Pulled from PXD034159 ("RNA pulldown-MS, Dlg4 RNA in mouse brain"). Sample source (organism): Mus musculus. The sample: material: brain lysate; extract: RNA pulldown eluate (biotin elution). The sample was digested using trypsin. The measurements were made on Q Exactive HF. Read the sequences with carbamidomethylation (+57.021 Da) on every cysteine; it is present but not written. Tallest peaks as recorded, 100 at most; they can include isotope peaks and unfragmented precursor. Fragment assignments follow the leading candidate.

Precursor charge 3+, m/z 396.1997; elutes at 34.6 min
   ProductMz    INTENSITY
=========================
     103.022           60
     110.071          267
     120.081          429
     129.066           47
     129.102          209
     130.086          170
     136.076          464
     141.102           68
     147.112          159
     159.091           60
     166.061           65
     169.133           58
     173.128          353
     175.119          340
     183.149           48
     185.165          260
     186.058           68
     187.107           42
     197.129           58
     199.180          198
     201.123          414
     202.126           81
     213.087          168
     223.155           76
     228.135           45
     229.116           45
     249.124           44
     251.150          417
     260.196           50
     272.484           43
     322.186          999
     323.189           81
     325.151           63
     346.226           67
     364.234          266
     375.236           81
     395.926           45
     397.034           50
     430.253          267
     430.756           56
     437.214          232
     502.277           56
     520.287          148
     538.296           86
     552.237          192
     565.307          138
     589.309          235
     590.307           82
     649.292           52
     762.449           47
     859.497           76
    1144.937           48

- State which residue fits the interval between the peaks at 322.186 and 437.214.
  Gap: 115.028 | Match: asparagine (N) with deamidation | Residue mass: 115.027

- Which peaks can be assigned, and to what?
  175.119 -> y1; 322.186 -> y2; 437.214 -> y3; 552.237 -> y4; 649.292 -> y5; 325.151 -> y5++; 251.150 -> b2; 364.234 -> b3; 538.296 -> b5; 346.226 -> b3-H2O; 520.287 -> b5-H2O; 223.155 -> a2; 173.128 -> int(LS-CO); 201.123 -> int(LS); 213.087 -> int(PD); 110.071 -> Imm-H; 120.081 -> Imm-F; 202.126 -> int(LS) 13C; 323.189 -> y2 13C

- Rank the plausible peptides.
  1. LHLSSPDN[+0.9840]FR (very high, 99%)

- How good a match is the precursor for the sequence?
  theoretical_mz=396.1999; error=-0.5 ppm.

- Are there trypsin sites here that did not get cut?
  There are none.

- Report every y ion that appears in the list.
  y1, y2, y3, y4 and y5.

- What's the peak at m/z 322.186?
  The signal at m/z 322.186 is annotated y2: the last 2 residues (FR), charge 1+.